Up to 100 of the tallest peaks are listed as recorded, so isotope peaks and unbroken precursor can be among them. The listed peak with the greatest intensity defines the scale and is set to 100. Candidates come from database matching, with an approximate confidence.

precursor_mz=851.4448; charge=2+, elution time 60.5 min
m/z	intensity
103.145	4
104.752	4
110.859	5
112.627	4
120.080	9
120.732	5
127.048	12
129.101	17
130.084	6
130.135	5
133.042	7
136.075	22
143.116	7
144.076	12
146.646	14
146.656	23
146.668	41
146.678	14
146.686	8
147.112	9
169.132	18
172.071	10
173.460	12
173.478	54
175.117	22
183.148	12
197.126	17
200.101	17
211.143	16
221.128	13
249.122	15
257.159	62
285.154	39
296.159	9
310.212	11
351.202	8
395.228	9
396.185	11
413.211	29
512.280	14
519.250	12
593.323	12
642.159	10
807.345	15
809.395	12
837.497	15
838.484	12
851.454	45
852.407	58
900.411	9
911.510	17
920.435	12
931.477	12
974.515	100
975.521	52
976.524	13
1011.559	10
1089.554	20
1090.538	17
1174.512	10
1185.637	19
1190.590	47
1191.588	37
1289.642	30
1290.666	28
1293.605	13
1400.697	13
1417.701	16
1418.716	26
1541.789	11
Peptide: [Carbamidomethyl]-NLQVTDPTSSTLNVR [0.85]
Modifications: carbamidomethylation on the N-terminus; Calculated mass: 1700.8693 Da; Bonds covered: 7 of 14; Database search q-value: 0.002; Measured neutral mass: 1700.875 Da; Residues whose order the peaks leave open: P7-V14
Marked peaks: 144.076 a1, 172.071 b1, 175.117 y1, 257.159 a2, 285.154 b2, 396.185 b3-NH3, 413.211 b3, 512.280 b4, 974.515 y9, 975.521 y9 iso1, 976.524 y9 iso2, 1089.554 y10, 1190.590 y11, 1191.588 y11 iso1, 1289.642 y12, 1400.697 y13-NH3, 1417.701 y13, 1418.716 y13 iso1

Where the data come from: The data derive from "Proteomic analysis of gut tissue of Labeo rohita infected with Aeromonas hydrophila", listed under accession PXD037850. This one is from Labeo rohita. Sample conditions: material: intestine tissue; treatment: vehicle (PBS injection); time: 48 hours post infection. The peptides result from digestion with trypsin. Precursors were fragmented using HCD; instrument: Orbitrap Fusion.